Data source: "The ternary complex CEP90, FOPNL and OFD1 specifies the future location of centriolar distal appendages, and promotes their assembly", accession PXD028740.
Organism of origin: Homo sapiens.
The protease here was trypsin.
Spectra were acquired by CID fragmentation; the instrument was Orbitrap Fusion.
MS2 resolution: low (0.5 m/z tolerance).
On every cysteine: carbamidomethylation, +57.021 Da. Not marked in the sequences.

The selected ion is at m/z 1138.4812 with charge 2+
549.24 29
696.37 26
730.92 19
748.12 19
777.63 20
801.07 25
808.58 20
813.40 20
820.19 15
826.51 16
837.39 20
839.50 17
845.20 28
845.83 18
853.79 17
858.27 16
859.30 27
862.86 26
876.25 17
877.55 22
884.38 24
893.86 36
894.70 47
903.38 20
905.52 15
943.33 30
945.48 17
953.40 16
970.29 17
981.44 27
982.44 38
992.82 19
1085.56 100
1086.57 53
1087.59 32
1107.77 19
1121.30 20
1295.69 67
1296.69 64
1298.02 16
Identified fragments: 549.24 [y5] | 696.37 [y6 +F] | 859.30 [y7 +Y] | 1085.56 [y9 +PE] | 1295.69 [y11 +PL] | 858.27 [y15++] | 837.39 [b7] | 981.44 [b9 +GS] | 876.25 [b8-H2O] | 953.40 [a9] | 1086.57 [y9 iso1] | 1296.69 [y11 iso1]
Interpretation: TEDTDCDGSPLPEYFTEATK, very high, 99%
Elemental formula: C96H142N22O40S
Monoisotopic mass: 2274.9474 Da
Share of listed intensity explained: 42%
Backbone bonds with an ion: 7 of 19
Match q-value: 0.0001
Organism: Homo sapiens
Neutral mass: 2274.948 Da